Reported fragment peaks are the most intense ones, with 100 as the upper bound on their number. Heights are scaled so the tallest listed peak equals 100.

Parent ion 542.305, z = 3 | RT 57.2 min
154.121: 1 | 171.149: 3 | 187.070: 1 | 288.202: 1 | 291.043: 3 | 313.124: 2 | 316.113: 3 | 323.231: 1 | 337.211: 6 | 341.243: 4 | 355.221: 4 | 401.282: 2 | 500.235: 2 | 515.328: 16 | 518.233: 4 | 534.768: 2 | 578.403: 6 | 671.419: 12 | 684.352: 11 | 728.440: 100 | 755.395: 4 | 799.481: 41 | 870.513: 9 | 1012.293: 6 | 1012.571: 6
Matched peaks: [(187.07, "b_2+"), (288.20, "y_2+"), (316.11, "b_3+"), (401.28, "y_3+"), (515.33, "y_4+"), (671.42, "y_6+"), (684.35, "b_7+"), (728.44, "y_7+"), (755.40, "b_8+"), (799.48, "y_8+"), (870.51, "y_9+")]
Top candidate: ADEILAAAAAGGVNLLR (confidence 99%)
PTMs: none
Formula: C70H121N21O23
Calculated monoisotopic mass: 1623.8944 Da
Backbone bonds with an ion: 10 of 16
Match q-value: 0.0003
Precursor neutral mass: 1623.893 Da
Residues whose order the peaks leave open: A1-D2, I4-A7, G12-V13, L16-R17

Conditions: The sample is from Clavibacter nebraskensis NCPPB 2581. Cells removed by centrifugation and filtration; filtrate concentrated (10 kDa), TCA-acetone precipitation, reduction, alkylation, dialysis, trypsin digestion, C18 desalting; nanoLC (C18, 120 min gradient) Q Exactive. Experimental condition: material: bacterial secretome; strain: DOAB232 (weakly aggressive); medium: tomato xylem sap (non-host). The proteins underwent trypsin digestion. Acquired on Q Exactive.